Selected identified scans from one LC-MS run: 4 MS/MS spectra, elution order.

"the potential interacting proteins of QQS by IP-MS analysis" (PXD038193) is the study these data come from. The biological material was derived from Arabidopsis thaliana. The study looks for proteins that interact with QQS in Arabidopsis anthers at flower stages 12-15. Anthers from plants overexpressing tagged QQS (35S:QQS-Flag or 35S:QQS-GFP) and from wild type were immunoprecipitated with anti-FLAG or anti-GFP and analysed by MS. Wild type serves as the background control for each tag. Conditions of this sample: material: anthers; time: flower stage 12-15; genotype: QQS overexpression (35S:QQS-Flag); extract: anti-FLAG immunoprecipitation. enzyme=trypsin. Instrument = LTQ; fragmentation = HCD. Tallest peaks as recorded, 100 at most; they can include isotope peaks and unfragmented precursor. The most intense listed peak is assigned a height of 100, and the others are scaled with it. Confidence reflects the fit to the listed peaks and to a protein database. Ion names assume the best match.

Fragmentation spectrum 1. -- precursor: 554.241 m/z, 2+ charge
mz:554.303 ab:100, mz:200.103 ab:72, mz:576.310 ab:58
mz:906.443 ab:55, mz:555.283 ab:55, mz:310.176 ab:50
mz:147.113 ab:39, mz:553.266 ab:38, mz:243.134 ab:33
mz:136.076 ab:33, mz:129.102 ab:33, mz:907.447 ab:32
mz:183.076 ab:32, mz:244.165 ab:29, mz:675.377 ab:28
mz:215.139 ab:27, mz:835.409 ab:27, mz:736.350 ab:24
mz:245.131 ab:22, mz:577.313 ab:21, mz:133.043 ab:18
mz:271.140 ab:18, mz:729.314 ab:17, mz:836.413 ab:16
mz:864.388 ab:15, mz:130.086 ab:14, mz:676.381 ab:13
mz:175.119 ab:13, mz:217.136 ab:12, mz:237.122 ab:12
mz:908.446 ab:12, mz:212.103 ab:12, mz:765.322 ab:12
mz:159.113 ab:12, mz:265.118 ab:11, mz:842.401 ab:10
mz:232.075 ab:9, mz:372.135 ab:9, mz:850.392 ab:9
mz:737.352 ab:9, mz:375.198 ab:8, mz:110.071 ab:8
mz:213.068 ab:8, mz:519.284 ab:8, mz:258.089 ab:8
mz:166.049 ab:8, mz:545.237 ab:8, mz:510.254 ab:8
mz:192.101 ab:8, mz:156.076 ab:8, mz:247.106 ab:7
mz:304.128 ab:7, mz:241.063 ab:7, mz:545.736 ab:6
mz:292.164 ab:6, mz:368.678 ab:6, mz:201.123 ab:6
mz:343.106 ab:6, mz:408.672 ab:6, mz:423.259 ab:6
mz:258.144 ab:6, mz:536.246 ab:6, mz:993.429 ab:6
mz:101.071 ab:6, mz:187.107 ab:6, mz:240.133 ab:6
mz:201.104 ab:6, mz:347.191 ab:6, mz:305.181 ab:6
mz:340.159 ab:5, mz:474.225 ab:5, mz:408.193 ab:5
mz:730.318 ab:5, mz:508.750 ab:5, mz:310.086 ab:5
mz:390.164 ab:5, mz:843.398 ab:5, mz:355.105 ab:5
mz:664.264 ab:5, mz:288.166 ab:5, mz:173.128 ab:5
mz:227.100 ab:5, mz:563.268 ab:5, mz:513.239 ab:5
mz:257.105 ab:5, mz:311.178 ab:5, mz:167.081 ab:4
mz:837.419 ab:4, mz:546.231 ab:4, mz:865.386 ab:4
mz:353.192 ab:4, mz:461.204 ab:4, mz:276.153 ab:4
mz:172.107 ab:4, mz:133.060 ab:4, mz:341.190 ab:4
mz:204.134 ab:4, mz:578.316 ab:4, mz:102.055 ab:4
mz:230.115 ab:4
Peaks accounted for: 147.113: y1 | 276.153: y2 | 347.191: y3 | 510.254: y4 | 736.350: y6 | 368.678: y6++ | 850.392: y7 | 474.225: y8++ | 258.089: b2 | 372.135: b3 | 129.102: y1-H2O | 130.086: y1-NH3 | 258.144: y2-H2O | 355.105: b3-NH3 | 133.043: a1 | 545.237: precursor-H2O++ | 102.055: imm(E) | 136.076: imm(Y) | 545.736: precursor-H2O++ isotope | 737.352: y6 isotope
Possible identities:
1) C[Carbamidomethyl]PNPEYAEK (99%)

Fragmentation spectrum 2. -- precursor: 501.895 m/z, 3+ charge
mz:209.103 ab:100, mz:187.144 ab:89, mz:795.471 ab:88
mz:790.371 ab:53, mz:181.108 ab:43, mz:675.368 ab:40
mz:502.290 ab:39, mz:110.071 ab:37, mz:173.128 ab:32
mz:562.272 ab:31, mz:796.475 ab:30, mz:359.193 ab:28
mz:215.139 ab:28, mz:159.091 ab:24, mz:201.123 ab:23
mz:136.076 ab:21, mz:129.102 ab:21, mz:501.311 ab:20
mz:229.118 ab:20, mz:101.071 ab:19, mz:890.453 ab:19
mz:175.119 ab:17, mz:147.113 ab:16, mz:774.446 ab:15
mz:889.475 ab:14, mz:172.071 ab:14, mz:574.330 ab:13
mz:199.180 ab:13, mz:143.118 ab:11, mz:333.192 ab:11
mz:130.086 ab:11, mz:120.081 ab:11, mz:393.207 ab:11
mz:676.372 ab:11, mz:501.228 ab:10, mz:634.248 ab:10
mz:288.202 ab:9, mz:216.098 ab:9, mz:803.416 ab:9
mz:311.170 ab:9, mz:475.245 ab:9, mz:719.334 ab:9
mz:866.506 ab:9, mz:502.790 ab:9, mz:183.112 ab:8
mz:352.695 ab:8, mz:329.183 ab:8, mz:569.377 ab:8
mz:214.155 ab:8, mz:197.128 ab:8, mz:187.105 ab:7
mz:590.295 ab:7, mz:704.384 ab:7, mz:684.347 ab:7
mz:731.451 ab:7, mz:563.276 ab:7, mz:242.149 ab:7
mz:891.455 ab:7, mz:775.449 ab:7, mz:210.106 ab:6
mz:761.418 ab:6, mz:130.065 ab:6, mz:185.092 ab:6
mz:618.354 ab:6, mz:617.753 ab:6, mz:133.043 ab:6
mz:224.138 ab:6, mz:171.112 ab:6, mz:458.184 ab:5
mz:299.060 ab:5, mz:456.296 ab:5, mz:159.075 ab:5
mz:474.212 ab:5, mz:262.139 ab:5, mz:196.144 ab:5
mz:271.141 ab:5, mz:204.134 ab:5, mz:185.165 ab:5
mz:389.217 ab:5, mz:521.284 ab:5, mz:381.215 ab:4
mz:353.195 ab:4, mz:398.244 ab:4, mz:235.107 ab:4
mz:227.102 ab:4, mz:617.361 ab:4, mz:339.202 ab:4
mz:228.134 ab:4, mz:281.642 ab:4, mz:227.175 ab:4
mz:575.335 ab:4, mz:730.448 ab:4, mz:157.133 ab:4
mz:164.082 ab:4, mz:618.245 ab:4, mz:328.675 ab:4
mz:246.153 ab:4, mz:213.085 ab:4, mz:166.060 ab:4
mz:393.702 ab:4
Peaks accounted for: 147.113: y1 | 262.139: y2 | 359.193: y3 | 474.212: y4 | 634.248: y5 | 617.753: y10++ | 171.112: b2 | 521.284: b6 | 684.347: b7 | 129.102: y1-H2O | 130.086: y1-NH3 | 143.118: a2 | 110.071: imm(H) | 133.043: imm(C(cam)) | 136.076: imm(Y) | 159.091: imm(W)
Possible identities:
1) VAVHGGYWC[Carbamidomethyl]DPDK (99%)

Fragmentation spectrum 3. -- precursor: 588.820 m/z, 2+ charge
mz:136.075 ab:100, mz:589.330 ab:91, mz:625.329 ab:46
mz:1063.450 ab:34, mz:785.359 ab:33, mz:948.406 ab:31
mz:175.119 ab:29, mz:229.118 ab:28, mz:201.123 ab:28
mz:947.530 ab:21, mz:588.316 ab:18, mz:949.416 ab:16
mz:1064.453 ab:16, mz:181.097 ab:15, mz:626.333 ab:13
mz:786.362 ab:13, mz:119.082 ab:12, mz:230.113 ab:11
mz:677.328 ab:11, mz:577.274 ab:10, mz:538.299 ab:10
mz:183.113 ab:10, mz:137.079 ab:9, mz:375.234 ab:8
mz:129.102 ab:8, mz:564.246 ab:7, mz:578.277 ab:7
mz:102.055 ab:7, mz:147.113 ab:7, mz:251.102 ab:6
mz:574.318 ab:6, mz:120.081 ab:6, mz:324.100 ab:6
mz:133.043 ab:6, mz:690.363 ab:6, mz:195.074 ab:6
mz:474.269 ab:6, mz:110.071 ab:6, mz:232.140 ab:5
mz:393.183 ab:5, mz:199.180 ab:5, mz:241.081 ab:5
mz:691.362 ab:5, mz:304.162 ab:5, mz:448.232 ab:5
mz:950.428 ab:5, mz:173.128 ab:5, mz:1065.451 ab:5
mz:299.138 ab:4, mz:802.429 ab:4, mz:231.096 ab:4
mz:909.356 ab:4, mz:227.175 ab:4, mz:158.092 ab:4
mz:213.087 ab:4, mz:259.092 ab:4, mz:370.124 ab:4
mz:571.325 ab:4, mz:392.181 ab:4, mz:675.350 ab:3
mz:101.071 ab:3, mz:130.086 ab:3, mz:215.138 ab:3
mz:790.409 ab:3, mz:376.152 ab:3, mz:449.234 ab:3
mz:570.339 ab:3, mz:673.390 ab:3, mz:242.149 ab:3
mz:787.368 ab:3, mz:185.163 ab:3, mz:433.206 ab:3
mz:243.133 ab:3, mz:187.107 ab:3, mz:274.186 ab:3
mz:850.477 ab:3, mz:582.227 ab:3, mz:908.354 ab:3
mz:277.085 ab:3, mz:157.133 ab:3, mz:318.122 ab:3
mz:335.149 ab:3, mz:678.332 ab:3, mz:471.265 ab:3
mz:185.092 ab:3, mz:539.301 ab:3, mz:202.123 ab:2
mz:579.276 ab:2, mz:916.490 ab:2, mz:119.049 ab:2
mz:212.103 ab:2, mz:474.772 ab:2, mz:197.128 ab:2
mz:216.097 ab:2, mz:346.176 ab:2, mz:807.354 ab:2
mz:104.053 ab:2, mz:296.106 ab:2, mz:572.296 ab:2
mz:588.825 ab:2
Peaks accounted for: 175.119: y1 | 850.477: y7 | 947.530: y8 | 474.269: y8++ | 538.299: y9++ | 230.113: b2 | 158.092: y1-NH3 | 212.103: b2-H2O | 213.087: b2-NH3 | 588.825: precursor++ | 101.071: imm(Q) | 136.075: imm(Y) | 137.079: imm(Y) isotope | 474.772: y8++ isotope
Possible identities:
1) TQPSQALLYR (99%)

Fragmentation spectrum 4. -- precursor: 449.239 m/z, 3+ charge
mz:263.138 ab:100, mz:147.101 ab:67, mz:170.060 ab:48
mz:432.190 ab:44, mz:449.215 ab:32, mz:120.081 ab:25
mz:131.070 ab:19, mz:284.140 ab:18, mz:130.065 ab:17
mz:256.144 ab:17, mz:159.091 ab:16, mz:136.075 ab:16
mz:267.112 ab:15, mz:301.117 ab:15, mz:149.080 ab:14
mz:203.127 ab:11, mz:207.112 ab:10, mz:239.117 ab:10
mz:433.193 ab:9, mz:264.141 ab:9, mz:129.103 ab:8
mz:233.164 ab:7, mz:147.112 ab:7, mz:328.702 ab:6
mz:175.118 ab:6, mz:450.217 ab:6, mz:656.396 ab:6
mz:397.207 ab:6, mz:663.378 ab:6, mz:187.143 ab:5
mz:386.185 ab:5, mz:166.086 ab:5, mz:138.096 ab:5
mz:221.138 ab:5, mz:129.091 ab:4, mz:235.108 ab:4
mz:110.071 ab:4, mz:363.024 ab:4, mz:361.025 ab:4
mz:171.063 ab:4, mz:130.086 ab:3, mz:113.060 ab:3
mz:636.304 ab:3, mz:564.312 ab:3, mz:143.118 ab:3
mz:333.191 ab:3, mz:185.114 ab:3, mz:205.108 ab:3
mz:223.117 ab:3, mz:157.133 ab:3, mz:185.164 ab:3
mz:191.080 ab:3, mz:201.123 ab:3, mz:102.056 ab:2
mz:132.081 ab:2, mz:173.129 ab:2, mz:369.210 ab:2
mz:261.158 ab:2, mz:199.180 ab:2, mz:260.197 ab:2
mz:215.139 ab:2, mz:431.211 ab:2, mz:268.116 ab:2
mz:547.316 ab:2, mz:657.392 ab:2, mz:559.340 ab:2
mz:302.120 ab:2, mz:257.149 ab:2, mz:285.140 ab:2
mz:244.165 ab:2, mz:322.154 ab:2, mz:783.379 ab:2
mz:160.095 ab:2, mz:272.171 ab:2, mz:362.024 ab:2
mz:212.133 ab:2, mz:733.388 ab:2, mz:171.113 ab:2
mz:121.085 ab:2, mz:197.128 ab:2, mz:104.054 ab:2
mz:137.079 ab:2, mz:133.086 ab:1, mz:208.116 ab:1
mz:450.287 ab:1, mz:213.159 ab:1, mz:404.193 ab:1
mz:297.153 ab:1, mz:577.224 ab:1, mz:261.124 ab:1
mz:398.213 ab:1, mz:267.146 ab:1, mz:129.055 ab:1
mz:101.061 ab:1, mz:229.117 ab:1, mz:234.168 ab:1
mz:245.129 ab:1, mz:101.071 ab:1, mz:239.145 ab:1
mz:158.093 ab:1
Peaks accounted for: 147.112: y1 | 260.197: y2 | 187.143: y3++ | 559.340: y5 | 656.396: y6 | 328.702: y6++ | 577.224: b5 | 129.103: y1-H2O | 130.086: y1-NH3 | 235.108: a2 | 101.071: imm(Q) | 102.056: imm(E) | 120.081: imm(F) | 121.085: imm(F) isotope
Possible identities:
1) FDQEGLPADLIK (90%)